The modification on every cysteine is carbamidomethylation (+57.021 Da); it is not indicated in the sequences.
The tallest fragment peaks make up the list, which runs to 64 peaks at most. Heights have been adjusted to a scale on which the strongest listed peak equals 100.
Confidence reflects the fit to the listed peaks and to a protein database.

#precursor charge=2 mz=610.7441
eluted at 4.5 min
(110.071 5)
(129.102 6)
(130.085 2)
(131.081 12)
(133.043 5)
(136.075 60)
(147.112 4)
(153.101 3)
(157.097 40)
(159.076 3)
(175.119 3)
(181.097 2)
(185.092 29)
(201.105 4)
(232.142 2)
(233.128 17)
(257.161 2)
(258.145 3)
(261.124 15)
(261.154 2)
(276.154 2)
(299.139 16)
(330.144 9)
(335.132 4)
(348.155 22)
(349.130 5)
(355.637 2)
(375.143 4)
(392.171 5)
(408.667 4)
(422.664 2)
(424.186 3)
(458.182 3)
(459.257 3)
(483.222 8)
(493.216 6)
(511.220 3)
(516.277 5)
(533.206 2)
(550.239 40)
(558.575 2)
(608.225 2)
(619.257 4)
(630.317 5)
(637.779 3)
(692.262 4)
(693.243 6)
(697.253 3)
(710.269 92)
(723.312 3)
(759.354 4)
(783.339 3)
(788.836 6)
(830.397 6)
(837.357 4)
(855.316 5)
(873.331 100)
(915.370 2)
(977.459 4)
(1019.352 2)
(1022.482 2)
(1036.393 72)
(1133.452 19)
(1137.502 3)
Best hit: SPYYCGTCGR
Reliability: very strong, 99%
Alternatives: none
Theoretical neutral mass: 1219.4750 Da; Matched intensity: 79%; Backbone bonds with an ion: 9 of 9; Observed mass: 1219.474 Da; Residues the ladder does not order: none
Peak assignments: {"Imm-C(cam)": 133.043, "Imm-Y": 136.075, "a2": 157.097, "y1": 175.119, "b2": 185.092, "y2": 232.142, "int(PY-CO)": 233.128, "int(PY)": 261.124, "b3-H2O": 330.144, "b3": 348.155, "y6++": 355.637, "y3-NH3": 375.143, "y3": 392.171, "int(PYY)": 424.186, "a4": 483.222, "y4": 493.216, "b4": 511.220, "y5-NH3": 533.206, "y5": 550.239, "y6-H2O": 692.262, "y6-NH3": 693.243, "y6": 710.269, "y7-H2O": 855.316, "y7": 873.331, "y8": 1036.393, "y9": 1133.452}
Apparently also in the isolation window: SAPMNGHCFAENGPSQK, 3+, precursor 611.27. Ions: y1 147.112, b2 159.076, y4 459.257, y5 516.277, y6 630.317, y8 830.397, y10 1137.502

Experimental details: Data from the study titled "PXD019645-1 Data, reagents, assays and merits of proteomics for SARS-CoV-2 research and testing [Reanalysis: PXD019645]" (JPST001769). Enzymatic digestion was performed using trypsin. The data come from Orbitrap Fusion Lumos.